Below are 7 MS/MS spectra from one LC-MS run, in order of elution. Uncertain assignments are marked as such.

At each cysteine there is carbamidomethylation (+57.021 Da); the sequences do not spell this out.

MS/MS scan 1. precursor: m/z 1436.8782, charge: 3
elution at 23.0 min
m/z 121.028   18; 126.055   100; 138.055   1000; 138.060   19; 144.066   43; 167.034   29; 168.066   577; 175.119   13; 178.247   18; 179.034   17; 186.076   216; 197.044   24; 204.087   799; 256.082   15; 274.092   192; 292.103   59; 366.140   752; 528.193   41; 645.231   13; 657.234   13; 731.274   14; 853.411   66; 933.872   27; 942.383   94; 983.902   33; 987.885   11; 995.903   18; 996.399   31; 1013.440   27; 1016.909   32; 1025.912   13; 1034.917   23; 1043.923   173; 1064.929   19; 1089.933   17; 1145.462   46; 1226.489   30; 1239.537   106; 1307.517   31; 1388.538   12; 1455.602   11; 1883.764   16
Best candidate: GPNCSEPECPGNCHLR with an N-glycan of about 2425 Da, composition not settled [fairly confident]
Fragment assignments:
m/z 121.028   18 [?]; 126.055   100 [?]; 138.055   1000 [oxonium HexNAc fragment]; 138.060   19 [?]; 144.066   43 [oxonium HexNAc fragment]; 167.034   29 [?]; 168.066   577 [oxonium HexNAc-2H2O]; 175.119   13 [y1]; 178.247   18 [?]; 179.034   17 [?]; 186.076   216 [oxonium HexNAc-H2O]; 197.044   24 [?]; 204.087   799 [oxonium HexNAc]; 256.082   15 [?]; 274.092   192 [oxonium NeuAc-H2O]; 292.103   59 [oxonium NeuAc]; 366.140   752 [oxonium HexHexNAc]; 528.193   41 [oxonium Hex2HexNAc]; 645.231   13 [b6]; 657.234   13 [oxonium HexHexNAcNeuAc]; 731.274   14 [?]; 853.411   66 [y7]; 933.872   27 [?]; 942.383   94 [Y0^2+]; 983.902   33 [?]; 987.885   11 [?]; 995.903   18 [?]; 996.399   31 [?]; 1013.440   27 [y8]; 1016.909   32 [?]; 1025.912   13 [?]; 1034.917   23 [?]; 1043.923   173 [Y1^2+]; 1064.929   19 [?]; 1089.933   17 [?]; 1145.462   46 [Y2^2+]; 1226.489   30 [Y3^2+]; 1239.537   106 [y10]; 1307.517   31 [Y4^2+]; 1388.538   12 [Y5^2+]; 1455.602   11 [y12]; 1883.764   16 [Y0]

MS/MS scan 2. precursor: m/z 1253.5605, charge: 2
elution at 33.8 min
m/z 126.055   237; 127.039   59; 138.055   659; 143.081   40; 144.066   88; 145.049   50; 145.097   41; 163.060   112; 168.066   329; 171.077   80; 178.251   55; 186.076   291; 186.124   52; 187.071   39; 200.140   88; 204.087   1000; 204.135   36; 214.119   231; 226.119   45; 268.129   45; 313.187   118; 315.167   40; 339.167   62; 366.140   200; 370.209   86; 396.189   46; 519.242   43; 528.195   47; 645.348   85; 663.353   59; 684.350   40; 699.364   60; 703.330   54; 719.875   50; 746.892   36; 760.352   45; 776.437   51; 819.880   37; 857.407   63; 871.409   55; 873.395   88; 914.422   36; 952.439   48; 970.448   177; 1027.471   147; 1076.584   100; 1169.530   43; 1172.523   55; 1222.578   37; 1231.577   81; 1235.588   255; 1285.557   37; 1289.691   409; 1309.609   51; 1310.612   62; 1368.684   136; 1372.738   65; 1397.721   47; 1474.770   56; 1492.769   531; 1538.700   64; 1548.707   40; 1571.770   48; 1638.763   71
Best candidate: N(HexNAc2Hex5)VTAQICIDKK [fairly confident]
Fragment assignments:
m/z 126.055   237 [?]; 127.039   59 [?]; 138.055   659 [oxonium HexNAc fragment]; 143.081   40 [?]; 144.066   88 [oxonium HexNAc fragment]; 145.049   50 [?]; 145.097   41 [?]; 163.060   112 [?]; 168.066   329 [oxonium HexNAc-2H2O]; 171.077   80 [?]; 178.251   55 [?]; 186.076   291 [oxonium HexNAc-H2O]; 186.124   52 [a2]; 187.071   39 [?]; 200.140   88 [?]; 204.087   1000 [oxonium HexNAc]; 204.135   36 [?]; 214.119   231 [b2]; 226.119   45 [?]; 268.129   45 [?]; 313.187   118 [int AQI]; 315.167   40 [b3]; 339.167   62 [?]; 366.140   200 [oxonium HexHexNAc]; 370.209   86 [?]; 396.189   46 [?]; 519.242   43 [?]; 528.195   47 [oxonium Hex2HexNAc]; 645.348   85 [y5-H2O]; 663.353   59 [y5]; 684.350   40 [?]; 699.364   60 [?]; 703.330   54 [?]; 719.875   50 [?]; 746.892   36 [Y1^2+]; 760.352   45 [?]; 776.437   51 [y6]; 819.880   37 [?]; 857.407   63 [?]; 871.409   55 [?]; 873.395   88 [?]; 914.422   36 [?]; 952.439   48 [?]; 970.448   177 [?]; 1027.471   147 [?]; 1076.584   100 [y9]; 1169.530   43 [?]; 1172.523   55 [?]; 1222.578   37 [?]; 1231.577   81 [?]; 1235.588   255 [?]; 1285.557   37 [?]; 1289.691   409 [Y0]; 1309.609   51 [?]; 1310.612   62 [?]; 1368.684   136 [?]; 1372.738   65 [?]; 1397.721   47 [?]; 1474.770   56 [?]; 1492.769   531 [Y1]; 1538.700   64 [?]; 1548.707   40 [?]; 1571.770   48 [?]; 1638.763   71 [?]

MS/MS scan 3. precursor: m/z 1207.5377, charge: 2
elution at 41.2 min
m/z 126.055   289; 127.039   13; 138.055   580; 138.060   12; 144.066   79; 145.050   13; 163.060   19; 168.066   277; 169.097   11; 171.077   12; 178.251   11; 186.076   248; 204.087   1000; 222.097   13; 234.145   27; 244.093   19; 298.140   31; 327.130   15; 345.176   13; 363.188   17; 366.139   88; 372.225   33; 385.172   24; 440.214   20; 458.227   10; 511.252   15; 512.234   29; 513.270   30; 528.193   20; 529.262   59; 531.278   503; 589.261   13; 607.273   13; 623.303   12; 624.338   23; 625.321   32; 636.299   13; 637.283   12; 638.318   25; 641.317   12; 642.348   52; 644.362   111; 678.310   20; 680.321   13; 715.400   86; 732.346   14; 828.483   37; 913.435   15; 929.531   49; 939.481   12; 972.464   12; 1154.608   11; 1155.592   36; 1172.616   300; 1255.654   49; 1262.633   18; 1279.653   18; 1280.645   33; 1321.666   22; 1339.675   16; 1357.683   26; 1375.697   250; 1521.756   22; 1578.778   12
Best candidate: N(HexNAc3Hex3Fuc1)ETLALPAESK [fairly confident]
Fragment assignments:
m/z 126.055   289 [?]; 127.039   13 [?]; 138.055   580 [oxonium HexNAc fragment]; 138.060   12 [?]; 144.066   79 [oxonium HexNAc fragment]; 145.050   13 [?]; 163.060   19 [?]; 168.066   277 [oxonium HexNAc-2H2O]; 169.097   11 [int PA]; 171.077   12 [?]; 178.251   11 [?]; 186.076   248 [oxonium HexNAc-H2O]; 204.087   1000 [oxonium HexNAc]; 222.097   13 [?]; 234.145   27 [y2]; 244.093   19 [b2]; 298.140   31 [int PAE]; 327.130   15 [b3-H2O]; 345.176   13 [y3-H2O]; 363.188   17 [y3]; 366.139   88 [oxonium HexHexNAc]; 372.225   33 [?]; 385.172   24 [int PAES]; 440.214   20 [b4-H2O]; 458.227   10 [b4]; 511.252   15 [b5-H2O]; 512.234   29 [b5-NH3]; 513.270   30 [y5-H2O]; 528.193   20 [oxonium Hex2HexNAc]; 529.262   59 [b5]; 531.278   503 [y5]; 589.261   13 [?]; 607.273   13 [?]; 623.303   12 [?]; 624.338   23 [b6-H2O]; 625.321   32 [b6-NH3]; 636.299   13 [?]; 637.283   12 [?]; 638.318   25 [?]; 641.317   12 [?]; 642.348   52 [b6]; 644.362   111 [y6]; 678.310   20 [?]; 680.321   13 [?]; 715.400   86 [y7]; 732.346   14 [?]; 828.483   37 [y8]; 913.435   15 [?]; 929.531   49 [y9]; 939.481   12 [b9]; 972.464   12 [?]; 1154.608   11 [?]; 1155.592   36 [?]; 1172.616   300 [Y0]; 1255.654   49 [?]; 1262.633   18 [?]; 1279.653   18 [?]; 1280.645   33 [?]; 1321.666   22 [?]; 1339.675   16 [?]; 1357.683   26 [?]; 1375.697   250 [Y1]; 1521.756   22 [Y1+Fuc]; 1578.778   12 [Y2]

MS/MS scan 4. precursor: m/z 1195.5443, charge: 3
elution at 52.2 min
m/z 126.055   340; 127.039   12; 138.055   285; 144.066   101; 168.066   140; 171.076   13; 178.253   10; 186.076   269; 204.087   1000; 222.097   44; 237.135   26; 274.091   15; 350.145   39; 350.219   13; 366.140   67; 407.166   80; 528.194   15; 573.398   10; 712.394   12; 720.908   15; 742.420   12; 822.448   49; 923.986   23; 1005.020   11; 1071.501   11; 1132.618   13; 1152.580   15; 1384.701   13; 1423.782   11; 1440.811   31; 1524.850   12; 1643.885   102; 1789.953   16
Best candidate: VHINTTSDSILLK with an N-glycan of about 2143 Da, composition not settled, taking the precursor as the M+1 isotope peak [fairly confident]
Fragment assignments:
m/z 126.055   340 [?]; 127.039   12 [?]; 138.055   285 [oxonium HexNAc fragment]; 144.066   101 [oxonium HexNAc fragment]; 168.066   140 [oxonium HexNAc-2H2O]; 171.076   13 [?]; 178.253   10 [?]; 186.076   269 [oxonium HexNAc-H2O]; 204.087   1000 [oxonium HexNAc]; 222.097   44 [?]; 237.135   26 [b2]; 274.091   15 [?]; 350.145   39 [?]; 350.219   13 [b3]; 366.140   67 [oxonium HexHexNAc]; 407.166   80 [?]; 528.194   15 [oxonium Hex2HexNAc]; 573.398   10 [y5]; 712.394   12 [?]; 720.908   15 [Y0^2+]; 742.420   12 [?]; 822.448   49 [Y1^2+]; 923.986   23 [Y2^2+]; 1005.020   11 [Y3^2+]; 1071.501   11 [?]; 1132.618   13 [?]; 1152.580   15 [?]; 1384.701   13 [?]; 1423.782   11 [?]; 1440.811   31 [Y0]; 1524.850   12 [?]; 1643.885   102 [Y1]; 1789.953   16 [Y1+Fuc]

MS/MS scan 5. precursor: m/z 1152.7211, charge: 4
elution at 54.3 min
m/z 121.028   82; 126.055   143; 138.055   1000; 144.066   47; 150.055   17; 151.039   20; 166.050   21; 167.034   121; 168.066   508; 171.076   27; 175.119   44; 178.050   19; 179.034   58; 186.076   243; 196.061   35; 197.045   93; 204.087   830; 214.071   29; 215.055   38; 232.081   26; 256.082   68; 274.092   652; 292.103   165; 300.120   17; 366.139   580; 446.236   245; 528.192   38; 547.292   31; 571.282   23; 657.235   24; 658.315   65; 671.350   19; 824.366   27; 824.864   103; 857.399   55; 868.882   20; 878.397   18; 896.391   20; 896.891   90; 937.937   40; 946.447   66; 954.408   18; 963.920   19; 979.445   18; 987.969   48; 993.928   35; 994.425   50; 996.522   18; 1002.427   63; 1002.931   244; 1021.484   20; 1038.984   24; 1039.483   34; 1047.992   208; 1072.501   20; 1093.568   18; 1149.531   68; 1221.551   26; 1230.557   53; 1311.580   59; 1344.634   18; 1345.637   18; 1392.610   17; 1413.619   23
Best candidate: TVYVHAN(HexNAc5Hex6Fuc1NeuAc2)QTGYPDPSSR [fairly confident]
Fragment assignments:
m/z 121.028   82 [?]; 126.055   143 [?]; 138.055   1000 [oxonium HexNAc fragment]; 144.066   47 [oxonium HexNAc fragment]; 150.055   17 [?]; 151.039   20 [?]; 166.050   21 [?]; 167.034   121 [?]; 168.066   508 [oxonium HexNAc-2H2O]; 171.076   27 [?]; 175.119   44 [y1]; 178.050   19 [?]; 179.034   58 [?]; 186.076   243 [oxonium HexNAc-H2O]; 196.061   35 [?]; 197.045   93 [?]; 204.087   830 [oxonium HexNAc]; 214.071   29 [?]; 215.055   38 [?]; 232.081   26 [?]; 256.082   68 [?]; 274.092   652 [oxonium NeuAc-H2O]; 292.103   165 [oxonium NeuAc]; 300.120   17 [int DPS]; 366.139   580 [oxonium HexHexNAc]; 446.236   245 [y4]; 528.192   38 [oxonium Hex2HexNAc]; 547.292   31 [?]; 571.282   23 [?]; 657.235   24 [oxonium HexHexNAcNeuAc]; 658.315   65 [y6]; 671.350   19 [b6]; 824.366   27 [?]; 824.864   103 [?]; 857.399   55 [?]; 868.882   20 [?]; 878.397   18 [y8]; 896.391   20 [?]; 896.891   90 [?]; 937.937   40 [?]; 946.447   66 [Y0^2+]; 954.408   18 [?]; 963.920   19 [?]; 979.445   18 [y9]; 987.969   48 [?]; 993.928   35 [?]; 994.425   50 [?]; 996.522   18 [?]; 1002.427   63 [?]; 1002.931   244 [?]; 1021.484   20 [?]; 1038.984   24 [?]; 1039.483   34 [?]; 1047.992   208 [Y1^2+]; 1072.501   20 [?]; 1093.568   18 [?]; 1149.531   68 [Y2^2+]; 1221.551   26 [y11]; 1230.557   53 [Y3^2+]; 1311.580   59 [Y4^2+]; 1344.634   18 [?]; 1345.637   18 [?]; 1392.610   17 [Y5^2+]; 1413.619   23 [?]

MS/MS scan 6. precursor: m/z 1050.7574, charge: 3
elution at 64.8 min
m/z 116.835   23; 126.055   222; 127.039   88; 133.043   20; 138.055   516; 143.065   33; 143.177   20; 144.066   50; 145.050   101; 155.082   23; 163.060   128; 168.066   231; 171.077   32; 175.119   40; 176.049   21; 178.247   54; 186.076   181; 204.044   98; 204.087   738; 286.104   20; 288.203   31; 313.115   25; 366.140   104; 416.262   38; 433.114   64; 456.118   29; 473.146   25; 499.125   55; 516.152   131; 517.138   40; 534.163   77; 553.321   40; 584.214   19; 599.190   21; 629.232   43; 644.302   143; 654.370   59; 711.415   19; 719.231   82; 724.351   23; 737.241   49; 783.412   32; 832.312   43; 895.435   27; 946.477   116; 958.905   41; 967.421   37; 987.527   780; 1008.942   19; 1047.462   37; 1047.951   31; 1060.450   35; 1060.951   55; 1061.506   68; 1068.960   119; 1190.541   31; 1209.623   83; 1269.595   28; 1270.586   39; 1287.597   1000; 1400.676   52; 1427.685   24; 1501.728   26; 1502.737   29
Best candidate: no confident match

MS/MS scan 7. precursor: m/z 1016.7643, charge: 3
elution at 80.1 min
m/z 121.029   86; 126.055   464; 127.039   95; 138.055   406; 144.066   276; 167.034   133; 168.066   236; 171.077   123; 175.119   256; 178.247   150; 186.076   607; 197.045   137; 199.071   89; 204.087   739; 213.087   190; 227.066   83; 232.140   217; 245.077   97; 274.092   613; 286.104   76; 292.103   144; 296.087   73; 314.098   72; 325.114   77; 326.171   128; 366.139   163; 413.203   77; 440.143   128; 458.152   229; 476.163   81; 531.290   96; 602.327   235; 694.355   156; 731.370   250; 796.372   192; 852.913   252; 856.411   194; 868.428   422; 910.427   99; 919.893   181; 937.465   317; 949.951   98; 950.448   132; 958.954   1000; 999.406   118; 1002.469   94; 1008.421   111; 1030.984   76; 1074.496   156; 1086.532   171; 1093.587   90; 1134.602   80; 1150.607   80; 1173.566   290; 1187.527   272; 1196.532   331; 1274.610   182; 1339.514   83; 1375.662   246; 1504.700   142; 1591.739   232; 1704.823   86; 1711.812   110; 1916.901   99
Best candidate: EDSGSPDLSETTSAFHEANLER with O-linked sugar of composition HexNAc1Hex1NeuAc1 (+656.228 Da) (unlocalised) [fairly confident]
Fragment assignments:
m/z 121.029   86 [?]; 126.055   464 [?]; 127.039   95 [?]; 138.055   406 [oxonium HexNAc fragment]; 144.066   276 [oxonium HexNAc fragment]; 167.034   133 [?]; 168.066   236 [oxonium HexNAc-2H2O]; 171.077   123 [?]; 175.119   256 [y1]; 178.247   150 [?]; 186.076   607 [oxonium HexNAc-H2O]; 197.045   137 [?]; 199.071   89 [?]; 204.087   739 [oxonium HexNAc]; 213.087   190 [int PD]; 227.066   83 [b2-H2O]; 232.140   217 [?]; 245.077   97 [b2]; 274.092   613 [oxonium NeuAc-H2O]; 286.104   76 [?]; 292.103   144 [oxonium NeuAc]; 296.087   73 [?]; 314.098   72 [b3-H2O]; 325.114   77 [?]; 326.171   128 [int PDL]; 366.139   163 [oxonium HexHexNAc]; 413.203   77 [int SPDL]; 440.143   128 [?]; 458.152   229 [b5-H2O]; 476.163   81 [b5]; 531.290   96 [y4]; 602.327   235 [y5]; 694.355   156 [?]; 731.370   250 [y6]; 796.372   192 [y14^2+]; 852.913   252 [y15^2+]; 856.411   194 [?]; 868.428   422 [y7]; 910.427   99 [y16^2+]; 919.893   181 [?]; 937.465   317 [?]; 949.951   98 [y17-H2O^2+]; 950.448   132 [y17-NH3^2+]; 958.954   1000 [y17^2+]; 999.406   118 [?]; 1002.469   94 [y18^2+]; 1008.421   111 [?]; 1030.984   76 [y19^2+]; 1074.496   156 [y20^2+]; 1086.532   171 [y9]; 1093.587   90 [?]; 1134.602   80 [?]; 1150.607   80 [?]; 1173.566   290 [y10]; 1187.527   272 [?]; 1196.532   331 [Y0^2+]; 1274.610   182 [y11]; 1339.514   83 [?]; 1375.662   246 [y12]; 1504.700   142 [y13]; 1591.739   232 [y14]; 1704.823   86 [y15]; 1711.812   110 [?]; 1916.901   99 [y17]

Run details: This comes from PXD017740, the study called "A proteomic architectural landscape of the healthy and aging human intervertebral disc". The biological material was derived from Homo sapiens. Spatial proteomics of human lumbar intervertebral discs from a young and an aged cadaver, sampling 11 locations (outer and inner annulus fibrosus, nucleus pulposus and transition zone) across three disc levels to build a reference proteome and describe age-related changes. Recorded for this sample: material: intervertebral disc; extract: 4M guanidine hydrochloride extract, tryptic peptides; fraction: high pH reversed-phase fraction 2. Digested with trypsin. The measurements used Orbitrap Fusion Lumos as the mass spectrometer and HCD for fragmentation.